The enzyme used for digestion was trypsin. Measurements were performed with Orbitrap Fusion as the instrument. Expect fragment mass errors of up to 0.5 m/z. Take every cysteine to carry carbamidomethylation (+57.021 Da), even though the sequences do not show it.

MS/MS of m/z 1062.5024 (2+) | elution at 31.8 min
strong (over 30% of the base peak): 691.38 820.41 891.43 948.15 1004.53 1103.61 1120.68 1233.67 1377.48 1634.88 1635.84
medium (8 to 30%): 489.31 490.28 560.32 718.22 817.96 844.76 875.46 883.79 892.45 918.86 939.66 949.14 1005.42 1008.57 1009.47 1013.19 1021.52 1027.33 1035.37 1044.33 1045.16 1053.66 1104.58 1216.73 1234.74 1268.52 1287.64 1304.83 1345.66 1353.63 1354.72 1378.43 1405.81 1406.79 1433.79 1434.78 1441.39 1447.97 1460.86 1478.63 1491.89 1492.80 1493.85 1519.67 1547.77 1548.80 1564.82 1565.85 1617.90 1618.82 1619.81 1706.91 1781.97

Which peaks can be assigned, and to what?
489.31: y4
490.28: b4
560.32: y5 or b5-17
691.38: y6
817.96: y15^2
820.41: y7
875.46: b8-18
891.43: y8
892.45: y8+i
948.15: y17^2
1004.53: y9
1005.42: y9+i
1021.52: b9
1053.66: p-18^2
1103.61: y10
1104.58: y10+i
1120.68: b10
1216.73: b11-17
1233.67: b11
1234.74: b11+i
1287.64: b12-17
1304.83: b12
1345.66: y12
1433.79: b13
1434.78: b13+i
1460.86: y13
1547.77: y14
1548.80: y14+i
1564.82: b14
1565.85: b14+i
1618.82: b15-17
1619.81: b15-17+i
1634.88: y15
1635.84: b15
1706.91: b16
1781.97: y16

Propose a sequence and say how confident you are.
TQIFSSDNQVIAEMAAENR
ID confidence: 0.99